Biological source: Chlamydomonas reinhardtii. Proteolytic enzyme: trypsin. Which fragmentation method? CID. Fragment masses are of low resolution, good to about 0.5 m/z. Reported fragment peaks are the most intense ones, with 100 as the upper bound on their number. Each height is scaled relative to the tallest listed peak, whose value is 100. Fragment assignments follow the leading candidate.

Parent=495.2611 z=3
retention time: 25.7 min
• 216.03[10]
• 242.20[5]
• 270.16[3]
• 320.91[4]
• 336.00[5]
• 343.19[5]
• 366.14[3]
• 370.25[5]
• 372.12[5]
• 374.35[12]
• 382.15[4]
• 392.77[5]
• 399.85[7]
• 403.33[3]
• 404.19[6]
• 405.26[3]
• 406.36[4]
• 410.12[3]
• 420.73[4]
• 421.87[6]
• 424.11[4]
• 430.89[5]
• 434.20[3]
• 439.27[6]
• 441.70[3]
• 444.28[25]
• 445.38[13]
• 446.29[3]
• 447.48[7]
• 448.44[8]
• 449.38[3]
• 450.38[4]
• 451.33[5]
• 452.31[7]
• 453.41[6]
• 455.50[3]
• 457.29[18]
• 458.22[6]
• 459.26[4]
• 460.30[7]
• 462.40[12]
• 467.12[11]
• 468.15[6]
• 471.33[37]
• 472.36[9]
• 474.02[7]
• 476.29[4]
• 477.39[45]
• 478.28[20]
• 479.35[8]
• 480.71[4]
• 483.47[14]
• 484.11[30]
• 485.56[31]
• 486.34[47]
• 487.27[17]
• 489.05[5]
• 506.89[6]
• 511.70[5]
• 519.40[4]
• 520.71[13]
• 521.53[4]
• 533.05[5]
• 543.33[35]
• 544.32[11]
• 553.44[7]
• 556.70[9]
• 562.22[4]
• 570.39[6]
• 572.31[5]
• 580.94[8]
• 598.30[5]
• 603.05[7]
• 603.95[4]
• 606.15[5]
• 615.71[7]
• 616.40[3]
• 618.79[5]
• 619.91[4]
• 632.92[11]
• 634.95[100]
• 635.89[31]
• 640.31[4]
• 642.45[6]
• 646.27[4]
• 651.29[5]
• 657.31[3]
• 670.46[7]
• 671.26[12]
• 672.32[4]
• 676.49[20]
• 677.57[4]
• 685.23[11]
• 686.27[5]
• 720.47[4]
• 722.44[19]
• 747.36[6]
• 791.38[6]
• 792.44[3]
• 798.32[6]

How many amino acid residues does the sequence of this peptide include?
Peptide length = 14 residues.

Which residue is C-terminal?
Arginine, symbol R.

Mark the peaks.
[(444.28, "y4"), (543.33, "y5"), (642.45, "y6"), (556.70, "y10(2+)"), (634.95, "y12(2+)"), (216.03, "b2"), (372.12, "b4"), (471.33, "b9(2+)"), (520.71, "b10(2+)"), (462.40, "b9-18(2+)"), (544.32, "y5 M+1")]

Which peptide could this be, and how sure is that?
1) SQGVDHM[Oxidation]AVVGVIR (confidence 0.99)

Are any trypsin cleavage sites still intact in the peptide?
The peptide contains none.

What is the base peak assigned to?
The signal at m/z 634.95 corresponds to y12(2+), namely the last 12 residues (GVDHMAVVGVIR), charge 2+.

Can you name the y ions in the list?
y4, y5, y6, y10 and y12.

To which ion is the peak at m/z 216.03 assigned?
The peak at m/z 216.03 belongs to b2, i.e. the first 2 residues (SQ), charge 1+.